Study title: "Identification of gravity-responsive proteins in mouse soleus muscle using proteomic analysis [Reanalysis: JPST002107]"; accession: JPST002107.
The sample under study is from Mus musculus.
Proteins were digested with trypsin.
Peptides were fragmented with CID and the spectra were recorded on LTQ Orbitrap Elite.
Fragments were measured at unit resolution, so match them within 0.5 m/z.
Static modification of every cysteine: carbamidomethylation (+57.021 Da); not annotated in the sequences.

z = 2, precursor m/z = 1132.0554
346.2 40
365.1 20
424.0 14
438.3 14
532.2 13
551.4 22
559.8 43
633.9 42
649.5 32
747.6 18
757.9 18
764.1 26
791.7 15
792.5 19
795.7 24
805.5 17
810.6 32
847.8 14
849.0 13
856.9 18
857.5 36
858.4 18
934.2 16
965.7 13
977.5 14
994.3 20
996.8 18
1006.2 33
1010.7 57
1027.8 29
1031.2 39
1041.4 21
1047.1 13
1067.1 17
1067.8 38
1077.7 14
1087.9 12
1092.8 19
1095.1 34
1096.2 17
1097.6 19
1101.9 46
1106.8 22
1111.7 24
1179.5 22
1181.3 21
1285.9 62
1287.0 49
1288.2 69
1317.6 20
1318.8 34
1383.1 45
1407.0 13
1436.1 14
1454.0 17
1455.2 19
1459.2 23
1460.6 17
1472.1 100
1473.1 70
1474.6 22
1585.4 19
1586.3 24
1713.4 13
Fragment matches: 810.6: y6, 1010.7: y8 +EA, 1285.9: y10 +FK, 1472.1: y12 +AD, 551.4: b5, 792.5: b7 +QI, 1454.0: b13 or y12-H2O, 1287.0: y10 isotope, 1473.1: y12 isotope
Best hit: (+43.01)-SFSADQIADFKEAFLLFDR (85%) / none of these (15%)
PTMs: carbamylation on the N-terminus
Theoretical neutral mass: 2262.0957 Da
Share of listed intensity explained: 25%
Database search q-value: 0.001
Precursor neutral mass: 2262.096 Da